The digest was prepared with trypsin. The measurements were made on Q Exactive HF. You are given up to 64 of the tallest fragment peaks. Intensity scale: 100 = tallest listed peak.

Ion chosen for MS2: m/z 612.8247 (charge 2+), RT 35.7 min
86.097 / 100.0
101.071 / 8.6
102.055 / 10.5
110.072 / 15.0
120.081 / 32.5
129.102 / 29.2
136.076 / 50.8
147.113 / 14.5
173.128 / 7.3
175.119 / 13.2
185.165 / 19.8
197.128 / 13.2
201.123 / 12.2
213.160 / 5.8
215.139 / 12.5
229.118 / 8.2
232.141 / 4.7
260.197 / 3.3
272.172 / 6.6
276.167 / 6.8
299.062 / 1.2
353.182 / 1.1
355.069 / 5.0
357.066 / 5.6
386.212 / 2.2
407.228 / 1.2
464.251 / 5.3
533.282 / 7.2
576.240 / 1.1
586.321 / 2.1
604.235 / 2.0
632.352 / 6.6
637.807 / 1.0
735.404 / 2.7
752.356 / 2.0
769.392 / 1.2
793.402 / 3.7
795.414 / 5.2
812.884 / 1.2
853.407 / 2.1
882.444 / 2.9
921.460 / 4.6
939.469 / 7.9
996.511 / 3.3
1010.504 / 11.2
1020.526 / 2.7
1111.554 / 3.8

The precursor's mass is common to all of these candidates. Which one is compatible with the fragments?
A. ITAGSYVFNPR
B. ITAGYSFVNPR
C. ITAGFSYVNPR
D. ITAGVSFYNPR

ITAGSYVFNPR, choice A.

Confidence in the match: firm, 99%
Peak labels: 175.119 is y1; 272.172 is y2; 386.212 is y3; 533.282 is y4; 632.352 is y5; 795.414 is y6; 882.444 is y7; 939.469 is y8; 1010.504 is y9; 1111.554 is y10; 215.139 is b2; 921.460 is y8-H2O; 197.128 is b2-H2O; 86.097 is immonium L/I; 120.081 is immonium F; 136.076 is immonium Y